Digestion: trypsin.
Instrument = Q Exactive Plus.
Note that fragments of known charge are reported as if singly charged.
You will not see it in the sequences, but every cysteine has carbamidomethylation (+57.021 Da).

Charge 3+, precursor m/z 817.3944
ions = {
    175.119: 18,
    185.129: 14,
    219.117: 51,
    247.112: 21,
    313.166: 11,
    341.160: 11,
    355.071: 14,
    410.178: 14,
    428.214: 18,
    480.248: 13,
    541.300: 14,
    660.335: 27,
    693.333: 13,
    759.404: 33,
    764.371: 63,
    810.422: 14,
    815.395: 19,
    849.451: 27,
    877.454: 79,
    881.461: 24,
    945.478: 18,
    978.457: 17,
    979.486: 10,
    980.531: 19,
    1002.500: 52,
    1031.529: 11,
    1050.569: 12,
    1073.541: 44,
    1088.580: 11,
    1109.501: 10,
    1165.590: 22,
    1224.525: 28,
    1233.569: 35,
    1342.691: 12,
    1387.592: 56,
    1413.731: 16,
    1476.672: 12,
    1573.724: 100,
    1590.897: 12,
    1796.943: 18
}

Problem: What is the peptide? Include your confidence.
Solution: HIQAENALPGWCAGWVQEVER
ID confidence: 0.99

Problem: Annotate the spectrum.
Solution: y1 (175.119); y5 (660.335); y6 (759.404); y7 (945.478); y8 (1002.500); y9 (1073.541); y10 (1233.569); y12 (1476.672); y13 (1573.724); b6 (693.333); b7 (764.371); b8 (877.454); b10 (1031.529); int(AL) (185.129); int(PGW) (341.160); int(ENAL) (428.214)

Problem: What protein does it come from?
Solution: L-seryl-tRNA(Sec) selenium transferase (selA, A0A7H8UCV8), residues 49 to 69.

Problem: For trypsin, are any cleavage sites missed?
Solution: The peptide contains none.

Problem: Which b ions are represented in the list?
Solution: b6, b7, b8 and b10.

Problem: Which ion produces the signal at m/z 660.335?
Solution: It is y5 at m/z 660.335: the last 5 residues (QEVER), charge 1+.